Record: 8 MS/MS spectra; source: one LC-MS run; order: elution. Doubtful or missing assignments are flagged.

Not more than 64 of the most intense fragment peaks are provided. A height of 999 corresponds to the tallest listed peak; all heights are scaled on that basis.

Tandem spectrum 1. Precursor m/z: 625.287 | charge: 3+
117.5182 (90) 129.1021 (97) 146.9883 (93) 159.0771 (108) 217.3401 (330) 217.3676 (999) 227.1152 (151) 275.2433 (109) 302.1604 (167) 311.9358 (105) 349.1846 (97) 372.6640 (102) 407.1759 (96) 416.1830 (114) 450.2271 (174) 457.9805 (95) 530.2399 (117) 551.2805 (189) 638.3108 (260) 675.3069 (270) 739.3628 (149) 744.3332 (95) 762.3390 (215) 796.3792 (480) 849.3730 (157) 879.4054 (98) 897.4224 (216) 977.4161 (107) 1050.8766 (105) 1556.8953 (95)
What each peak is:
| m/z | ion |
|---|---|
| 349.1846 | y3 |
| 450.2271 | y4 |
| 551.2805 | y5 |
| 638.3108 | y6 |
| 739.3628 | y7 |
| 796.3792 | y8 |
| 897.4224 | y9 |
| 675.3069 | b6 |
| 762.3390 | b7 |
| 849.3730 | b8 |
| 977.4161 | b9 |
| 879.4054 | y9-H2O |
| 744.3332 | b7-H2O |
| 372.6640 | b7-H2O^2 |
| 416.1830 | b8-H2O^2 |
| 159.0771 | int TG |
Top candidate: (+57.02)-SRTGSESSQTGTSTTSSR (0.65) / SRTGSE(+57.02)SSQTGTSTTSSR (0.10) / something else (0.25)
Neutral mass: 1872.839 Da

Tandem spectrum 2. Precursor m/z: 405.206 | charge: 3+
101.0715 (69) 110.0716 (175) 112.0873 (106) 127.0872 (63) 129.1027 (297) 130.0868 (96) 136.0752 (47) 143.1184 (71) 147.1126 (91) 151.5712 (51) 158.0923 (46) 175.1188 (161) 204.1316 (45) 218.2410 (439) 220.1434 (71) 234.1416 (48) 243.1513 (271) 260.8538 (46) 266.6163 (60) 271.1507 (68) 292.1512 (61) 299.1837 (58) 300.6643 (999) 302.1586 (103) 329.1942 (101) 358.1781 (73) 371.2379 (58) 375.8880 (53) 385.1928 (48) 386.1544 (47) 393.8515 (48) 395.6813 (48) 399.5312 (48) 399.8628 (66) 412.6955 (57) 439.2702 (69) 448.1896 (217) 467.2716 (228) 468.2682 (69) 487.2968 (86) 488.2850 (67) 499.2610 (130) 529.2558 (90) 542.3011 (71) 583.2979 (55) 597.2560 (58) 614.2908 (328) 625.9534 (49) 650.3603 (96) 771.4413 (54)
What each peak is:
| m/z | ion |
|---|---|
| 175.1188 | y1 |
| 329.1942 | y3 |
| 243.1513 | y4^2 |
| 300.6643 | y5^2 |
| 358.1781 | y6^2 |
| 529.2558 | y9^2 |
| 499.2610 | b4 |
| 614.2908 | b5 |
| 158.0923 | y1-NH3 |
| 468.2682 | y4-NH3 |
| 583.2979 | y5-NH3 |
| 292.1512 | y5-NH3^2 |
| 399.5312 | p-NH3^3 |
| 112.0873 | imm(R-NH3) |
| 399.8628 | p-NH3^3 13C |
Top candidate: RGLD(+57.02)DDRGPR (0.35) / (+57.02)-RGLDDDRGPR (0.35) / something else (0.30)
Neutral mass: 1212.596 Da

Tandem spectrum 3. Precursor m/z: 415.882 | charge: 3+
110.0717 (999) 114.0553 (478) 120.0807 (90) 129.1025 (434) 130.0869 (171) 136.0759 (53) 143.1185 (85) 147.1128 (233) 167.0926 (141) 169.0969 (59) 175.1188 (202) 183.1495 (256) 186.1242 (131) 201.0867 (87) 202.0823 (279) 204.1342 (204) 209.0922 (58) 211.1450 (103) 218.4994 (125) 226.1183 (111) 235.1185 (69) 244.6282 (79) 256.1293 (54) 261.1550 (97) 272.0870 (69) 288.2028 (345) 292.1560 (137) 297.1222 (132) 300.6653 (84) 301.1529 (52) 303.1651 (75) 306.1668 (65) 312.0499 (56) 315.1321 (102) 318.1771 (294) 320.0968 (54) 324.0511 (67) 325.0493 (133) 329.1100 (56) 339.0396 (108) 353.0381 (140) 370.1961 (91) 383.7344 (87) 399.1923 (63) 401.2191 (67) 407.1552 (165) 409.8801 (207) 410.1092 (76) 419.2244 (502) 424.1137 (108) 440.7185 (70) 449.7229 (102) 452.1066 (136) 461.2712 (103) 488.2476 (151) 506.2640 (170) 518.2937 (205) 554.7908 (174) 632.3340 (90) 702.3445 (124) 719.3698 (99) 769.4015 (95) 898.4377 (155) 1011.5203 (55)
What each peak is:
| m/z | ion |
|---|---|
| 175.1188 | y1 |
| 288.2028 | y2 |
| 306.1668 | y4^2 |
| 769.4015 | y6 |
| 898.4377 | y7 |
| 449.7229 | y7^2 |
| 1011.5203 | y8 |
| 506.2640 | y8^2 |
| 554.7908 | y9^2 |
| 370.1961 | y9^3 |
| 235.1185 | b2 |
| 440.7185 | y7-H2O^2 |
| 409.8801 | p-H2O^3 |
| 110.0717 | imm(H) |
Top candidate: HPLEGTH(+57.02)ELR (0.55) / HPLEGTHE(+57.02)LR (0.20) / something else (0.25)
Neutral mass: 1244.624 Da

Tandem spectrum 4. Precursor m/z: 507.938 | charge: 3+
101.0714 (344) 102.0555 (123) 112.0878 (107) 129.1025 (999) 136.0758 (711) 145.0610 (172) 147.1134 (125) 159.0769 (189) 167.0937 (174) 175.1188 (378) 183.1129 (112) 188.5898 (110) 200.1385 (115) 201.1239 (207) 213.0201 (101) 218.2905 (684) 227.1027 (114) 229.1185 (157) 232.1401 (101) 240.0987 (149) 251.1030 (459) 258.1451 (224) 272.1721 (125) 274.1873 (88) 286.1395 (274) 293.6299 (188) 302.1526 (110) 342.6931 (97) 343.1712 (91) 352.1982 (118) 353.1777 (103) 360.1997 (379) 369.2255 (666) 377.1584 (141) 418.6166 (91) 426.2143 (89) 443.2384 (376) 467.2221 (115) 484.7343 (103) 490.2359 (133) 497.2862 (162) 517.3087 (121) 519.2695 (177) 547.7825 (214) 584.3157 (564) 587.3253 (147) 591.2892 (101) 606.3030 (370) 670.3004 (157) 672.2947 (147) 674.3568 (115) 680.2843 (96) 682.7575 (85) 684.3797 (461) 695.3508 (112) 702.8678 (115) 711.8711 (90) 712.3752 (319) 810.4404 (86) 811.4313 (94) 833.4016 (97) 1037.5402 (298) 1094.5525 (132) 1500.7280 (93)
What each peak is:
| m/z | ion |
|---|---|
| 175.1188 | y1 |
| 272.1721 | y2 |
| 369.2255 | y3 |
| 497.2862 | y4 |
| 584.3157 | y5 |
| 712.3752 | y6 |
| 1037.5402 | y9 |
| 519.2695 | y9^2 |
| 711.8711 | y12^2 |
| 286.1395 | b2 |
| 810.4404 | b7 |
| 674.3568 | b12^2 |
| 352.1982 | y3-NH3 |
| 695.3508 | y6-NH3 |
| 702.8678 | y12-H2O^2 |
| 258.1451 | a2 |
| 101.0714 | imm(Q) |
| 102.0555 | imm(E) |
| 112.0878 | imm(R-NH3) |
Top candidate: VE(+57.02)AKPEVQSQPPR (0.35) / VEAKPE(+57.02)VQSQPPR (0.25) / (+57.02)-VEAKPEVQSQPPR (0.10) / VEAK(+57.02)PEVQSQPPR (0.05) / something else (0.25)
Neutral mass: 1520.792 Da

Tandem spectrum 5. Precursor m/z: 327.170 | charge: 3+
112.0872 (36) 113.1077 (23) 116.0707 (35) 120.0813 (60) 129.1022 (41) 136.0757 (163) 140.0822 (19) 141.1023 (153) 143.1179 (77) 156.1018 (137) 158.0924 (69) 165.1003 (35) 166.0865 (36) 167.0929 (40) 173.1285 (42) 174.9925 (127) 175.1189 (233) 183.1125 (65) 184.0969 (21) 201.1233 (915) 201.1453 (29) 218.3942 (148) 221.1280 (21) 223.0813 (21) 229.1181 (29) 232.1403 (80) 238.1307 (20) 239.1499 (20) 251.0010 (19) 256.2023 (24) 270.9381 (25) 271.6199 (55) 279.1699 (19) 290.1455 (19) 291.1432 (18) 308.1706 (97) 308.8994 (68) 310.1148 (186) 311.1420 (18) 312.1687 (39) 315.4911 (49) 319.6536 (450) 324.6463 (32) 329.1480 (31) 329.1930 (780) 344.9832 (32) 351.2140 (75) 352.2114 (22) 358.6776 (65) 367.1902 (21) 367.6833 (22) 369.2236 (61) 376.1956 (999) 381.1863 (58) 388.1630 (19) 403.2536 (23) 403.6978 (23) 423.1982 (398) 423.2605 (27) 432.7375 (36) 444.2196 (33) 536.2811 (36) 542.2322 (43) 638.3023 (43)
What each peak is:
| m/z | ion |
|---|---|
| 175.1189 | y1 |
| 232.1403 | y2 |
| 329.1930 | y3 |
| 165.1003 | y3^2 |
| 444.2196 | y4 |
| 638.3023 | y5 |
| 319.6536 | y5^2 |
| 376.1956 | y6^2 |
| 432.7375 | y7^2 |
| 229.1181 | b2 |
| 536.2811 | b4 |
| 158.0924 | y1-NH3 |
| 312.1687 | y3-NH3 |
| 311.1420 | y5-NH3^2 |
| 367.1902 | y6-H2O^2 |
| 367.6833 | y6-NH3^2 |
| 201.1233 | a2 |
| 308.1706 | int IH(+57.02) |
| 310.1148 | int H(+57.02)D |
| 423.1982 | int IH(+57.02)D |
| 112.0872 | imm(R-NH3) |
Top candidate: DIIH(+57.02)DPGR (0.75) / something else (0.25)
Neutral mass: 978.488 Da

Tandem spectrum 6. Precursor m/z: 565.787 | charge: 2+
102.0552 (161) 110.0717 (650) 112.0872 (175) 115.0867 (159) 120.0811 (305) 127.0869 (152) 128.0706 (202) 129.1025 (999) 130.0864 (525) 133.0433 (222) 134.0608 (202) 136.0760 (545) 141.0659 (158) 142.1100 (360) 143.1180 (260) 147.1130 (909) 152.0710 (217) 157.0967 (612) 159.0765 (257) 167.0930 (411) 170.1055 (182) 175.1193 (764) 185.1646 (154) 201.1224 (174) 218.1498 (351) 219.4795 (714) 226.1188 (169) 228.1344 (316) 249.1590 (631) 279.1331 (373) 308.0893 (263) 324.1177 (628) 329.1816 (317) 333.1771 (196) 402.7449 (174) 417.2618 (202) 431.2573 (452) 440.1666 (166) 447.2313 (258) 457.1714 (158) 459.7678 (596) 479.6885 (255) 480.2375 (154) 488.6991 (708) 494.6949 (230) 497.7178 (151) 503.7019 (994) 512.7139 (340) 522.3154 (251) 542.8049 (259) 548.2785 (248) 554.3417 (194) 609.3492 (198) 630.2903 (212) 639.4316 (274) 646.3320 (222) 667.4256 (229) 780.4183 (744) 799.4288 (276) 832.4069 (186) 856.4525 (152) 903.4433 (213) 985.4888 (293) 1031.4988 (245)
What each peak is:
| m/z | ion |
|---|---|
| 147.1130 | y1 |
| 646.3320 | y5 |
| 832.4069 | y6 |
| 903.4433 | y7 |
| 1031.4988 | y9 |
| 157.0967 | b2 |
| 228.1344 | b3 |
| 130.0864 | y1-NH3 |
| 129.1025 | a2 |
| 102.0552 | imm(E) |
Top candidate: VGAAE(+57.02)EELQK (0.55) / VGAAEEE(+57.02)LQK (0.10) / VGAAEE(+57.02)ELQK (0.10) / something else (0.25)
Neutral mass: 1129.559 Da

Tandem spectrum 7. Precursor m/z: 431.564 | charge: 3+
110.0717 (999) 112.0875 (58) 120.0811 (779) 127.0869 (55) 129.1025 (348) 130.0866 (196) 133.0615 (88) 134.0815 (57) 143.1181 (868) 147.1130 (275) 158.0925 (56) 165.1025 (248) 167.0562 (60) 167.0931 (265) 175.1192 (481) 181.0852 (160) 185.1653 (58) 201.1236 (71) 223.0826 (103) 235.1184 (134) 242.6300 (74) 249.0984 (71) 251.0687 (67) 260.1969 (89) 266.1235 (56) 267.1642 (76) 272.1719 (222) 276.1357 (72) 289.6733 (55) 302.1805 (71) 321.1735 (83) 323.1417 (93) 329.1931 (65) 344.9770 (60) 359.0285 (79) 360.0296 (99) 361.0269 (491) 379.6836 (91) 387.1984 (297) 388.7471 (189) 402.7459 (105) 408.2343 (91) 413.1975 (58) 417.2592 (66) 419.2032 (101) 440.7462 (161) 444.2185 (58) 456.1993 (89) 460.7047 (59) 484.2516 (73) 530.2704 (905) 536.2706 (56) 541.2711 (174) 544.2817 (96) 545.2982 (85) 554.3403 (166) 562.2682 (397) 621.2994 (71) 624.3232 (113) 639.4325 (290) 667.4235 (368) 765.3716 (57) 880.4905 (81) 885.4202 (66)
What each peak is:
| m/z | ion |
|---|---|
| 147.1130 | y1 |
| 260.1969 | y2 |
| 880.4905 | y7 |
| 440.7462 | y7^2 |
| 276.1357 | b2 |
| 413.1975 | b3 |
| 460.7047 | b7^2 |
| 129.1025 | y1-H2O |
| 130.0866 | y1-NH3 |
| 621.2994 | int PSH(+57.02)EL |
| 110.0717 | imm(H) |
| 120.0811 | imm(F) |
Top candidate: FQHPSH(+57.02)ELLK (0.45) / FQHPSHE(+57.02)LLK (0.15) / something else (0.40)
Neutral mass: 1291.670 Da

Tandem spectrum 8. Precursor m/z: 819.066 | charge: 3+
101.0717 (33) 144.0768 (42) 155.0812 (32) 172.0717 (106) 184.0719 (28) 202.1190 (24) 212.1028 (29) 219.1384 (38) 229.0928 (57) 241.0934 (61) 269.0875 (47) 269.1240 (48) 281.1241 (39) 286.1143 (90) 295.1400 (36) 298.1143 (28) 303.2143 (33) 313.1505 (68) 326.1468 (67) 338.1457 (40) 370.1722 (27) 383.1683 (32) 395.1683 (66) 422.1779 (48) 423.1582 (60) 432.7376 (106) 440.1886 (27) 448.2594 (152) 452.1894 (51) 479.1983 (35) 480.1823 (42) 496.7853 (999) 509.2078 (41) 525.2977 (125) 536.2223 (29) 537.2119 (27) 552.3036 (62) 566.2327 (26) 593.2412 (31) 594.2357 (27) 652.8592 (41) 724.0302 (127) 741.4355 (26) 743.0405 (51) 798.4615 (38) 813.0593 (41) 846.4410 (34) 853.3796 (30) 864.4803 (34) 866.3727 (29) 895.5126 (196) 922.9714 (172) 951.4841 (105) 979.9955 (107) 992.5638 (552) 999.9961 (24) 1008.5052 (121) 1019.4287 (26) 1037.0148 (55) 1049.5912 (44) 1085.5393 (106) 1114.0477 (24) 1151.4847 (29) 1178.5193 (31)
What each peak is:
| m/z | ion |
|---|---|
| 303.2143 | y2 |
| 741.4355 | y8 |
| 798.4615 | y9 |
| 895.5126 | y10 |
| 448.2594 | y10^2 |
| 992.5638 | y11 |
| 496.7853 | y11^2 |
| 652.8592 | y14^2 |
| 922.9714 | y22^2 |
| 951.4841 | y23^2 |
| 979.9955 | y24^2 |
| 1008.5052 | y25^2 |
| 1037.0148 | y26^2 |
| 1085.5393 | y27^2 |
| 1114.0477 | y28^2 |
| 743.0405 | y28^3 |
| 172.0717 | b2 |
| 229.0928 | b3 |
| 286.1143 | b4 |
| 383.1683 | b5 |
| 440.1886 | b6 |
| 1151.4847 | b17 |
| 552.3036 | y12-NH3^2 |
| 999.9961 | y25-NH3^2 |
| 422.1779 | b6-H2O |
| 479.1983 | b7-H2O |
| 536.2223 | b8-H2O |
| 593.2412 | b9-H2O |
| 1019.4287 | b15-H2O |
| 144.0768 | a2 |
| 813.0593 | p-H2O^3 |
| 155.0812 | int GP |
| 212.1028 | int GGP |
| 269.1240 | int GGGP |
| 295.1400 | int PSQ-H2O |
| 313.1505 | int PSQ |
| 326.1468 | int PGGGG |
| 370.1722 | int GPSQ |
| 101.0717 | imm(Q) |
Top candidate: (+57.02)-GGGGPGGGGPGGGSAGGPSQPPGGGGPGIRK (0.35) / something else (0.65)
Neutral mass: 2454.176 Da

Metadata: The sample comes from Homo sapiens. Experimental condition: material: CD4+ T helper cells (TH0 culture); treatment: UV crosslinking; extract: oligo-dT RNA interactome capture eluate, RNase treated. The digesting enzyme was trypsin. Acquired on Q Exactive HF with HCD.